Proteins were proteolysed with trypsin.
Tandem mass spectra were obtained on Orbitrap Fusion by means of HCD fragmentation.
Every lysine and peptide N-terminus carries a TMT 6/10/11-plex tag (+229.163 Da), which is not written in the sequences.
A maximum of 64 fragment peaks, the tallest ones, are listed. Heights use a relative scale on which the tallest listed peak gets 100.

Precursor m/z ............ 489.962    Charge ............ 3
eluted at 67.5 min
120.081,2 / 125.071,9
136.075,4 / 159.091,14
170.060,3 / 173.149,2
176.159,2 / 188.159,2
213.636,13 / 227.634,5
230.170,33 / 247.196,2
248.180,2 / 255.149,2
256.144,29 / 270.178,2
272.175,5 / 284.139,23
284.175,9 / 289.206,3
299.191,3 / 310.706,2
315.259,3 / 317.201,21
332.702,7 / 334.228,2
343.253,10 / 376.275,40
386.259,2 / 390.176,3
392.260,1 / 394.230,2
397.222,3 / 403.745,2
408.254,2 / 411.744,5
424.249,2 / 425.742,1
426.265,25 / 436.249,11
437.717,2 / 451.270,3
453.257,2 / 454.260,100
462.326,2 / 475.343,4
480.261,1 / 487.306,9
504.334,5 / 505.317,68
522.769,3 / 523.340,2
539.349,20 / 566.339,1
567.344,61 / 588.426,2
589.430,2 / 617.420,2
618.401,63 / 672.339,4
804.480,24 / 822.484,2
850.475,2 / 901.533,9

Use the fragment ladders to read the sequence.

The precursor appears at m/z 489.962 with charge 3+; its neutral mass is 1466.864 Da.

With water plus a proton (19.018) as the starting point, the y ladder from the C-terminus reads:
y1 376.275: +357.257 = K(+229.16)
y2 505.317: +129.042 = E
y3 618.401: +113.084 = L/I
y4 804.480: +186.079 = W
y5 901.533: +97.053 = P
End of the y ladder to MH+: 566.34 = a gap (residues unknown)

b series, read from the N-terminus, beginning at a proton (1.007):
b1 317.201: +316.194 = S with the terminal +229.16
b2 454.260: +137.059 = H
b3 567.344: +113.084 = L/I
b5 850.475: +283.131 = maybe P + W; order not shown
Last b ion to whole peptide (MH+, less water): 599.39 = a gap (residues unknown)

Match: SHLPWIEK, calculated mass 1466.865 Da. The steps do not tell L from I, so the letters chosen there are not shown by the ladders.

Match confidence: confident
Annotation: 159.091 (imm(W)); 227.634 (b2²⁺); 230.170 (intact tag); 256.144 (internal-PW-CO); 284.139 (internal-PW); 284.175 (b3²⁺); 289.206 (a1); 317.201 (b1); 332.702 (b4²⁺); 376.275 (y1); 394.230 (y4-NH3²⁺); 397.222 (internal-LPW); 425.742 (b5²⁺); 426.265 (a2); 436.249 (b2-H2O); 451.270 (y5²⁺); 454.260 (b2); 487.306 (y2-H2O); 505.317 (y2); 539.349 (a3); 567.344 (b3); 618.401 (y3); 804.480 (y4); 822.484 (a5); 850.475 (b5); 901.533 (y5)